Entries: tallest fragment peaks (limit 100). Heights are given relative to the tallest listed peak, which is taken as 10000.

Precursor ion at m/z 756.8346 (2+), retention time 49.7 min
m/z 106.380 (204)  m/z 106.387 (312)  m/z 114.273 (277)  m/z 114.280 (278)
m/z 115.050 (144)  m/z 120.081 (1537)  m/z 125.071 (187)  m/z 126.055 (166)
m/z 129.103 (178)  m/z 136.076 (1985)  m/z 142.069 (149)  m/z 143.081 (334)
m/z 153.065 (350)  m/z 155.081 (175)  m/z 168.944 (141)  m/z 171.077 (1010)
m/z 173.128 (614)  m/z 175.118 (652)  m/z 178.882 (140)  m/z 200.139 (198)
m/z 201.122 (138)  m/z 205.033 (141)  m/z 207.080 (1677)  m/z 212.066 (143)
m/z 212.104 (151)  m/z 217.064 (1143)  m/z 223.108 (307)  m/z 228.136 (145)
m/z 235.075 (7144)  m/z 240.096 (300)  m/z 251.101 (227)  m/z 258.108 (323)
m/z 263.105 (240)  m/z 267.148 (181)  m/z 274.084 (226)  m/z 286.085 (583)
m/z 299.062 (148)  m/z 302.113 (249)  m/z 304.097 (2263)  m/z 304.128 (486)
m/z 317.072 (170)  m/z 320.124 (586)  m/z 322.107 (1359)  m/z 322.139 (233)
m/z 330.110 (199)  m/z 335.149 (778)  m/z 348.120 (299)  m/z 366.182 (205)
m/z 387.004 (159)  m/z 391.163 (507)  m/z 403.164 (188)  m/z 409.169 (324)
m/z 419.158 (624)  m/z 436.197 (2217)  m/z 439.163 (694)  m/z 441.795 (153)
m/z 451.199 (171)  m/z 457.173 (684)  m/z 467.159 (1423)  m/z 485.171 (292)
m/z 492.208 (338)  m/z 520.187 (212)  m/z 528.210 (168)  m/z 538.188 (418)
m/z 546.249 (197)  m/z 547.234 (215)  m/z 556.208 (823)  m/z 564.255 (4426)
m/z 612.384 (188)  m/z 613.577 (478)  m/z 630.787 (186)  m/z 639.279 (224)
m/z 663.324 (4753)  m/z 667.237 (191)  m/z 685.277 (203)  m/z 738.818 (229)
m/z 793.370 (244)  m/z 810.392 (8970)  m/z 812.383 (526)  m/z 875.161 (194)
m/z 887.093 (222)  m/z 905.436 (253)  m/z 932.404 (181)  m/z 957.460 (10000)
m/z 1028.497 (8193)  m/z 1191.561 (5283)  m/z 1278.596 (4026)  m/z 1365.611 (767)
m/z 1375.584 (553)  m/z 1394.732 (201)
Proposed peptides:
* M[+15.9949]SSYAFFVQTC[+57.0215]R	0.99
Modified residues: oxidation on M1 and carbamidomethylation on C11
Theoretical neutral mass: 1511.6537 Da
Matched intensity: 83%
Observed mass: 1511.655 Da
Order not fixed by the main ion series: M1-S2
Peaks accounted for:
120.081	imm(F)
136.076	imm(Y)
171.077	b_2-CH4SO
175.118	y_1
200.139	internal-VQ-CO
207.080	a_2
217.064	b_2-H2O
223.108	internal-SY-CO
228.136	internal-VQ
235.075	b_2
251.101	internal-SY
258.108	b_3-CH4SO
304.097	b_3-H2O
304.128	internal-SYA-H2O
322.107	b_3
322.139	internal-SYA
335.149	y_2
366.182	internal-AFF
409.169	internal-SSYA
436.197	y_3
457.173	a_4
467.159	b_4-H2O
485.171	b_4
492.208	b_5-CH4SO
528.210	a_5
546.249	y_4-H2O
547.234	y_4-NH3
556.208	b_5
564.255	y_4
639.279	b_6-CH4SO
663.324	y_5
793.370	y_6-NH3
810.392	y_6
957.460	y_7
1028.497	y_8
1191.561	y_9
1278.596	y_10

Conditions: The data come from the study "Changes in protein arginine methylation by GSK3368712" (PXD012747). The sample was prepared from Homo sapiens. Protease used: trypsin. Fragmentation was carried out by HCD.